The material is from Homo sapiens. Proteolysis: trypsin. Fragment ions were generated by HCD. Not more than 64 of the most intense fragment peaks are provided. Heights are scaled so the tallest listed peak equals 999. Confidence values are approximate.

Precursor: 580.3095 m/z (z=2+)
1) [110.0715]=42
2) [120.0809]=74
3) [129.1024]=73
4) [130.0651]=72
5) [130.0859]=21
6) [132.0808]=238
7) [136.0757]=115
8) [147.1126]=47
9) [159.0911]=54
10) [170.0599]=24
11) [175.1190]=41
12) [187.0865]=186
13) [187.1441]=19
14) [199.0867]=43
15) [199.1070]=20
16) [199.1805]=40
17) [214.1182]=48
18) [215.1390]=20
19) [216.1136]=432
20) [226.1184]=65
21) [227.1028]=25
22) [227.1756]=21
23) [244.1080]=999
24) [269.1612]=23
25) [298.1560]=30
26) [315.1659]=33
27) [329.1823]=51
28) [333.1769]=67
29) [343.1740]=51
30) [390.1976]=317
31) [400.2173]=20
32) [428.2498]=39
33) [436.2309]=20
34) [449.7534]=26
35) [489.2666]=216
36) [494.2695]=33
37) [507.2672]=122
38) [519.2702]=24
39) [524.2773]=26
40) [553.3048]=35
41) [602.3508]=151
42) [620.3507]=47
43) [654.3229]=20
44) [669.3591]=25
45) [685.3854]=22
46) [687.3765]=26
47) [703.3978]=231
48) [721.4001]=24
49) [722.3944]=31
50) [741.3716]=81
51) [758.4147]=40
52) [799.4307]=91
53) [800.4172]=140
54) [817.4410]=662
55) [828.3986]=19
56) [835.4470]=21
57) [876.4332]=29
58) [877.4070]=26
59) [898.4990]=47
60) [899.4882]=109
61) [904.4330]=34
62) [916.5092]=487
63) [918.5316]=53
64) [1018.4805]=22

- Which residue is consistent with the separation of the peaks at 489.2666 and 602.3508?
  The residue matching the gap of 113.0842 is leucine or isoleucine (L/I), residue mass 113.0841.

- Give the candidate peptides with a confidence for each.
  {"GWVNTLVGGQ[+0.9840]K": "near certain, 99%"}

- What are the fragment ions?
  244.1080 [b2], 817.4410 [y8], 916.5092 [y9], 216.1136 [a2], 390.1976 [y4], 703.3978 [y7], 489.2666 [y5], 602.3508 [y6], 800.4172 [y8-NH3], 899.4882 [y9-NH3], 799.4307 [y8-H2O], 129.1024 [y1-H2O], 333.1769 [y3], 159.0911 [imm(W)], 329.1823 [int NTL], 343.1740 [b3], 214.1182 [int VN], 147.1126 [y1], 898.4990 [y9-H2O], 428.2498 [int VNTL], 315.1659 [y3-H2O], 449.7534 [y9-H2O++], 685.3854 [y7-H2O], 130.0859 [y1-NH3], 654.3229 [b6-NH3], 215.1390 [int TL], 400.2173 [y8-H2O++], 187.1441 [int TL-CO]